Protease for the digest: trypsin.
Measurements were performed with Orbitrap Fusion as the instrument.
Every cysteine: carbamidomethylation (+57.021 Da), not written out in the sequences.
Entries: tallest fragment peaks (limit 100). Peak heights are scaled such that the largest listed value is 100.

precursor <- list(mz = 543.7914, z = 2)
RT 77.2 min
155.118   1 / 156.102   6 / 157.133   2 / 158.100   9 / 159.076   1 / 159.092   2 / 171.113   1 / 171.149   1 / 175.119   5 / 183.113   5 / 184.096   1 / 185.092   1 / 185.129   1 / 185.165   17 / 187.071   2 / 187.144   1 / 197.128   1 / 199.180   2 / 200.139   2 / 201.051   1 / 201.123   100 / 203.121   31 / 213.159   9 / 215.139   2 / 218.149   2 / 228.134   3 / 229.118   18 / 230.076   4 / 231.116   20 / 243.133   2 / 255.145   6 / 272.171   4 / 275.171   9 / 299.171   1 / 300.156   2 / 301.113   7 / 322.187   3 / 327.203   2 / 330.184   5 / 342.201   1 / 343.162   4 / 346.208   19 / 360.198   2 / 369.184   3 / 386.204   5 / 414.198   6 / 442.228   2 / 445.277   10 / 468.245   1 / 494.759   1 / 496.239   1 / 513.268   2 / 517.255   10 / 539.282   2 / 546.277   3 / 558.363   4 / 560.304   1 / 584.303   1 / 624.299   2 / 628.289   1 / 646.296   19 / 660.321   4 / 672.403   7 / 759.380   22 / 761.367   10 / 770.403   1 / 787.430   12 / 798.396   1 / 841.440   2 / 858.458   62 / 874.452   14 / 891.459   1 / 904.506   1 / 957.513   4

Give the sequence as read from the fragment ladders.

The precursor sits at m/z 543.7914 with charge 2+, so the neutral mass is 1085.568 Da.

y series from the C-terminal end, starting value H2O + H+ (19.018):
y2 218.149: +199.131 = tentatively A + K, order unknown
y3 275.171: +57.022 = G
y4 346.208: +71.037 = A
y5 445.277: +99.069 = V
y6 558.363: +113.086 = L/I
y7 672.403: +114.040 = N
y8 787.430: +115.027 = D
MH+ - last y ion: 299.15 = tentatively L/I + W, order unknown

The b series is read from the N-terminus and starts from a proton (1.007):
b2 229.118: +228.111 = tentatively D + L/I, or E + V, or M + P, order unknown
b3 300.156: +71.038 = A

These steps get as far as {228.111}ADNLVAG{199.131}, leaving the gaps open. Leu and Ile weigh the same, so both are written L.

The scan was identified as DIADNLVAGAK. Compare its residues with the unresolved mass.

Gap 228.111 -> DI (228.111)
Gap 199.131 -> AK (199.132)
Whole peptide: calculated 1085.572 Da, measured 1085.568.

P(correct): 0.99
Annotated peaks: 157.133 = int. IA-CO, 159.076 = int. AD-CO, 171.113 = int. VA, 185.129 = int. IA, 185.165 = int. LV-CO, 187.071 = int. AD, 200.139 = y2-H2O, 201.123 = a2, 213.159 = int. LV, 218.149 = y2, 228.134 = int. NL, 229.118 = b2, 230.076 = int. DN, 275.171 = y3, 299.171 = int. VAGA, 300.156 = b3, 301.113 = int. ADN, 327.203 = int. NLV, 343.162 = int. DNL, 346.208 = y4, 414.198 = int. IADN, 442.228 = int. DNLV, 445.277 = y5, 558.363 = y6, 624.299 = b6-H2O, 672.403 = y7, 770.403 = y8-NH3, 787.430 = y8, 841.440 = y9-NH3
Probable second peptide in the scan: MVVIEMNPR [z=2] - 175.119 = y1, 231.116 = b2, 272.171 = y2, 330.184 = b3, 517.255 = y4, 646.296 = y5, 759.380 = y6, 957.513 = y8